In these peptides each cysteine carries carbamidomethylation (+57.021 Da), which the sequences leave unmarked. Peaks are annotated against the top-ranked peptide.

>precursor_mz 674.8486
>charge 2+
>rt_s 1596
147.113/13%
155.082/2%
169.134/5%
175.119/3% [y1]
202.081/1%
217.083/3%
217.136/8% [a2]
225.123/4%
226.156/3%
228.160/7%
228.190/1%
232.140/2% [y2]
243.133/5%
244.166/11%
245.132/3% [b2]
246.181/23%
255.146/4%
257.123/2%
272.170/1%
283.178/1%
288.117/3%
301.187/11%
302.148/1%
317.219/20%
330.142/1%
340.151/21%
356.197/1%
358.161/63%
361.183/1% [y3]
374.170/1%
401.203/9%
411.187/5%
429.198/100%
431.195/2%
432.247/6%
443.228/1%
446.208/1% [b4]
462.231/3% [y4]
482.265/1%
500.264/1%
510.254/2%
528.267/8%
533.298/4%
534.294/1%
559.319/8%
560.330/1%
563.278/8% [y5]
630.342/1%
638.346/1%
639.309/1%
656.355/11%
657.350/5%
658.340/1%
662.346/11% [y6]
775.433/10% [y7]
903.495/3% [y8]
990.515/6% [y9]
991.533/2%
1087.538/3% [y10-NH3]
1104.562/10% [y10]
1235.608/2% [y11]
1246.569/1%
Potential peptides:
* LMNSQLVTTEGR 99%
Mods: none | Formula: C55H97N17O20S | Mass error: +0.7 ppm | Explained intensity: 16% | Bonds covered: 11 of 11 | Source protein: Beta-galactoside alpha-2,6-sialyltransferase 1 (ST6GAL1, A0A9L0RTW4) | Residues whose order the peaks leave open: none

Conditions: The sample was obtained from Equus caballus. Experimental condition: material: seminal plasma. Protease: trypsin. Measured on Q Exactive HF (HCD).